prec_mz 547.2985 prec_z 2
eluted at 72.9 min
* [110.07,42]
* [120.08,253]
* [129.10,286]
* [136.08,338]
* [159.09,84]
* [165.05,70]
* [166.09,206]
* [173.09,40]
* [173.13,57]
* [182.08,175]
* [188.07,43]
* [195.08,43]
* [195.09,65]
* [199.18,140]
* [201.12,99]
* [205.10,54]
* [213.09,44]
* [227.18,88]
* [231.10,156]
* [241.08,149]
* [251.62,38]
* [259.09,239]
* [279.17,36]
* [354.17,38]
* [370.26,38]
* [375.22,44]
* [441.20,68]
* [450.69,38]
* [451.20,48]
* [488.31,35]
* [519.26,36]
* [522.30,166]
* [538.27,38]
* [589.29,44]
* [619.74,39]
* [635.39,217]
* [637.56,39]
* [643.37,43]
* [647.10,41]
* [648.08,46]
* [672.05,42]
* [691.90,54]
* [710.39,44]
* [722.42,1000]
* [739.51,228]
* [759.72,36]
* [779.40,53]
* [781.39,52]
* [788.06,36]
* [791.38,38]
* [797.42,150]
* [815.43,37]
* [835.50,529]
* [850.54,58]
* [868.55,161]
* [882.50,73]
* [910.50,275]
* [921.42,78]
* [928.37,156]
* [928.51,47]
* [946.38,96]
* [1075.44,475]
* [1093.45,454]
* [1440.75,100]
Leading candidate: EEISLRSLF 99%
Calculated monoisotopic mass: 1092.5815 Da; Precursor mass error: +0.8 ppm; Share of listed intensity explained: 47%; Protein's organism: Homo sapiens; Order not fixed by the main ion series: R6-S7
Ions assigned: 722.42 [y6] | 835.50 [y7] | 910.50 [b8-18] | 120.08 [imm. F] | 259.09 [b2] | 635.39 [y5] | 166.09 [y1] | 522.30 [y4] | 231.10 [a2] | 797.42 [b7-18] | 241.08 [b2-18] | 201.12 [int IS] | 441.20 [b4-18] | 173.13 [int IS-28] | 928.51 [b8] | 710.39 [b6-18] | 354.17 [b3-18] | 815.43 [b7] | 279.17 [y2]

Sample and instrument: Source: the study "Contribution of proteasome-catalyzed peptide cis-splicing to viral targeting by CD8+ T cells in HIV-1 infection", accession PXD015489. The specimen is from Homo sapiens. Sample conditions: strain: C8166; material: T cell line cells; treatment: uninfected; extract: HLA class I-bound peptides (W6/32 immunoprecipitation). The peptides were analyzed without enzymatic digestion. Which instrument? Orbitrap Fusion Lumos.